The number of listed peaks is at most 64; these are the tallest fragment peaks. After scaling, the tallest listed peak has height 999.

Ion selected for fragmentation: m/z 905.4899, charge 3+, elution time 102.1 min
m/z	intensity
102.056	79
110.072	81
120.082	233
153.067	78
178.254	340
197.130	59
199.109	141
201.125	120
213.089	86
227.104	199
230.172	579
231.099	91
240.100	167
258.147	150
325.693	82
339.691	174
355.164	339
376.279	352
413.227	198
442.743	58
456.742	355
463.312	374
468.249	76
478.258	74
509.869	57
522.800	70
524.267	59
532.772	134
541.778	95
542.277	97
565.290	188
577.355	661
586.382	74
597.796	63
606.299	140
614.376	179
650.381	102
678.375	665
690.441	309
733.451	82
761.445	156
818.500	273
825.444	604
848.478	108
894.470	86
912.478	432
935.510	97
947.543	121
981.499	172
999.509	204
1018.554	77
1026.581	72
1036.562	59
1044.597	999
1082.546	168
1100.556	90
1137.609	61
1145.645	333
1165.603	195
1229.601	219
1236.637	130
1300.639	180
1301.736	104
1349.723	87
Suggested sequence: [TMT6plex]-TM[Oxidation]SLFSSTEALGVTPEQINSK[TMT6plex] (secure, 99%)
Modified residues: a TMT 6/10/11-plex tag on the N-terminus, oxidation on M2 and a TMT 6/10/11-plex tag on K21; Precursor mass error: +8.4 ppm; Share of listed intensity explained: 80%; Backbone bonds with an ion: 18 of 20; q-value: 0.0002; Neutral mass: 2713.448 Da; Residues the ladder does not order: T1-M2, G12-V13
Ion assignments:
376.279 y1
463.312 y2
577.355 y3
690.441 y4
818.500 y5
947.543 y6
1044.597 y7
522.800 y7++
1145.645 y8
1301.736 y10
478.258 b2
565.290 b3
678.375 b4
825.444 b5
912.478 b6
999.509 b7
1100.556 b8
1229.601 b9
1300.639 b10
1026.581 y7-H2O
614.376 b4-CH4SO
761.445 b5-CH4SO
848.478 b6-CH4SO
894.470 b6-H2O
935.510 b7-CH4SO
981.499 b7-H2O
1036.562 b8-CH4SO
1082.546 b8-H2O
1165.603 b9-CH4SO
1236.637 b10-CH4SO
1349.723 b11-CH4SO
650.381 a4
199.109 internal TP
201.125 internal SL
213.089 internal TE-H2O
227.104 internal PE
231.099 internal TE
258.147 internal GVT
355.164 internal PEQ
468.249 internal PEQI
102.056 imm(E)
120.082 imm(F)
230.172 tag ion

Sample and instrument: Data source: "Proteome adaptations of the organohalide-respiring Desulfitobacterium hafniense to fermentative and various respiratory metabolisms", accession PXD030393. Biological source: Desulfitobacterium hafniense DCB-2. Experimental condition: strain: DCB-2; material: cells; extract: OFF-Gel peptide fraction; fraction: 02. Enzymatic digestion was performed using trypsin. Fragmentation: HCD; instrument: Orbitrap Fusion Lumos.